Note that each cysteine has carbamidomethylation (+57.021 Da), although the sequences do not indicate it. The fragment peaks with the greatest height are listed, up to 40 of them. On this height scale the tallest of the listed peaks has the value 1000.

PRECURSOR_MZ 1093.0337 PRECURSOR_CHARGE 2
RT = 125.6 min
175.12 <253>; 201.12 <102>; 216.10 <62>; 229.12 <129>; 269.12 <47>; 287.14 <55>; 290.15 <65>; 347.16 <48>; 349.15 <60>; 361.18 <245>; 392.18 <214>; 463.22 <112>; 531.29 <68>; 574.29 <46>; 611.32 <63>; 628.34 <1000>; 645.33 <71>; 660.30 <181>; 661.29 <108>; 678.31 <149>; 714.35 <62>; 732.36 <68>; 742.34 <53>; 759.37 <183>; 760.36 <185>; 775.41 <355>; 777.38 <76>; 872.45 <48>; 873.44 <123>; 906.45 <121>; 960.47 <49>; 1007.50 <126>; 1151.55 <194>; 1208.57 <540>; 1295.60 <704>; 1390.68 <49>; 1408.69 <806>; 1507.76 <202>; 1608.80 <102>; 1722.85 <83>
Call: DLYANTVLSGGSTMFPGIADR (prob. 99%)
Calculated monoisotopic mass: 2184.0521 Da | Mass error: +0.3 ppm | Protein match: Actin (NEMVEDRAFT_v1g169611, A7SEB1) | Precursor neutral mass: 2184.053 Da | Order not shown by the fragments: D1-L2, G11-S12, G17-I18
Matched peaks: 175.12 [y1], 290.15 [y2], 361.18 [y3], 531.29 [y5], 628.34 [y6], 775.41 [y7], 906.45 [y8], 1007.50 [y9], 1151.55 [y11], 1208.57 [y12], 1295.60 [y13], 1408.69 [y14], 1507.76 [y15], 1608.80 [y16], 1722.85 [y17], 229.12 [b2], 392.18 [b3], 463.22 [b4], 678.31 [b6], 777.38 [b7], 611.32 [y6-NH3], 1390.68 [y14-H2O], 660.30 [b6-H2O], 759.37 [b7-H2O], 760.36 [b7-NH3], 872.45 [b8-H2O], 873.44 [b8-NH3], 960.47 [b9-NH3], 201.12 [a2], 216.10 [int(NT)], 269.12 [int(ANT-H2O)], 287.14 [int(ANT)], 349.15 [int(YAN)]

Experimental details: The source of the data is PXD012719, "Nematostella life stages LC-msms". In terms of species, the sample is from Nematostella vectensis. Cleaved with trypsin. Spectra were acquired by HCD fragmentation; the instrument was Q Exactive.